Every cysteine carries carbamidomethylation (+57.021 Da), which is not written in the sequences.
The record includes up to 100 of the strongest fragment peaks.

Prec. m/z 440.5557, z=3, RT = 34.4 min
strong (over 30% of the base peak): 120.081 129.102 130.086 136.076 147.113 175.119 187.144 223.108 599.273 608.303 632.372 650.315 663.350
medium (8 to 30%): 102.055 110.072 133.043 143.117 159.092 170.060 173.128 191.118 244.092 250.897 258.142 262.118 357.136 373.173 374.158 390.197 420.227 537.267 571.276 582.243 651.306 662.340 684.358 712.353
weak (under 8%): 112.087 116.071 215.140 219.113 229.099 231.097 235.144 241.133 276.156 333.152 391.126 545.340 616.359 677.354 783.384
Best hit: CGRPAGIAFNEK [0.99]
PTMs: only the fixed ones; Elemental formula: C56H90N18O17S; Error: +0.0 ppm; Matched intensity: 49%; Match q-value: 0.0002; Residues the ladder does not order: C1-R3, P4-G6
Fragment matches:
102.055: immonium E
112.087: immonium R-NH3
120.081: immonium F
129.102: y1-H2O
130.086: y1-NH3
133.043: a1
147.113: y1
258.142: y2-H2O
276.156: y2
333.152: AFN internal
357.136: b3-NH3
373.173: y3-NH3
374.158: b3
390.197: y3
537.267: y4
571.276: a6
582.243: b6-NH3
599.273: b6
608.303: y5
684.358: a7
712.353: b7
783.384: b8

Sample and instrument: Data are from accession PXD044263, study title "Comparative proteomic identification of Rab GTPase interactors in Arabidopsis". The sample was sourced from Arabidopsis thaliana. Liquid-grown seedling roots treated with NAA; DTSSP crosslinking, microsome solubilisation in CHAPS, anti-GFP magnetic bead co-IP; short SDS-PAGE, in-gel trypsin digestion; C18 nanoLC 60 min gradient, Q Exactive HF, top-12 HCD. Experimental condition: strain: Col-0; material: roots; treatment: naphthyl acetic acid; dose: 5 µM; time: 3 days after treatment (17 days growth); medium: 0.3x Murashige and Skoog, 1% sucrose, liquid; extract: anti-GFP co-immunoprecipitation of crosslinked microsomes. Protease: trypsin.